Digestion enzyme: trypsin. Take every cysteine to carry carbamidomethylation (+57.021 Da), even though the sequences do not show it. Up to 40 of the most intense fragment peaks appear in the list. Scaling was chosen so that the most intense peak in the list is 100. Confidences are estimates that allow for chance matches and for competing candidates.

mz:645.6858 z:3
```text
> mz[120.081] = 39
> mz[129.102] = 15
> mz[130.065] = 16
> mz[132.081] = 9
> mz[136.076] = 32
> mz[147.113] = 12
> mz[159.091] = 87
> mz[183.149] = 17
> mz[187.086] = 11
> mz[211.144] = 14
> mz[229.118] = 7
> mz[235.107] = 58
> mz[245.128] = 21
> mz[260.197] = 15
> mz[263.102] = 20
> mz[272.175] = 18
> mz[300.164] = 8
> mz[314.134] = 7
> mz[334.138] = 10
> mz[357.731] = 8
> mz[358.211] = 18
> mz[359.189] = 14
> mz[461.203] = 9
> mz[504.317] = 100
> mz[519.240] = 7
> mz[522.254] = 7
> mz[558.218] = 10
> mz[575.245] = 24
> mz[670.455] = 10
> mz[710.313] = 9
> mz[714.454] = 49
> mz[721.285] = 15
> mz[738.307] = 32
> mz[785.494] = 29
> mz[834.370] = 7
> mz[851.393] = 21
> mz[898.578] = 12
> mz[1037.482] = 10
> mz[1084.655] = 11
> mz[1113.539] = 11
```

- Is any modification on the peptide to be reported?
  No, nothing to report.

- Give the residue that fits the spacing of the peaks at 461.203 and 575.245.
  The gap amounts to 114.042; the matching residue is asparagine (N) at residue mass 114.043.

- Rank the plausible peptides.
  * PSEFNYIWIAPIPFLK (0.99)

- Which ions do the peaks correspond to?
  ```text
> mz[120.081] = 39 immonium F
> mz[129.102] = 15 y1-H2O
> mz[130.065] = 16 unassigned
> mz[132.081] = 9 unassigned
> mz[136.076] = 32 immonium Y
> mz[147.113] = 12 y1
> mz[159.091] = 87 immonium W
> mz[183.149] = 17 PI-CO internal
> mz[187.086] = 11 unassigned
> mz[211.144] = 14 PI internal
> mz[229.118] = 7 unassigned
> mz[235.107] = 58 unassigned
> mz[245.128] = 21 PF internal
> mz[260.197] = 15 y2
> mz[263.102] = 20 unassigned
> mz[272.175] = 18 unassigned
> mz[300.164] = 8 unassigned
> mz[314.134] = 7 b3
> mz[334.138] = 10 unassigned
> mz[357.731] = 8 y6^2
> mz[358.211] = 18 IPF internal
> mz[359.189] = 14 unassigned
> mz[461.203] = 9 b4
> mz[504.317] = 100 y4
> mz[519.240] = 7 unassigned
> mz[522.254] = 7 unassigned
> mz[558.218] = 10 b5-NH3
> mz[575.245] = 24 b5
> mz[670.455] = 10 unassigned
> mz[710.313] = 9 a6
> mz[714.454] = 49 y6
> mz[721.285] = 15 b6-NH3
> mz[738.307] = 32 b6
> mz[785.494] = 29 y7
> mz[834.370] = 7 b7-NH3
> mz[851.393] = 21 b7
> mz[898.578] = 12 y8
> mz[1037.482] = 10 unassigned
> mz[1084.655] = 11 y9
> mz[1113.539] = 11 unassigned
```

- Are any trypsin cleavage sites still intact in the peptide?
  It has none.

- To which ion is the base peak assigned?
  m/z: 504.317 | Ion: y4 | Description: the last 4 residues (PFLK), charge 1+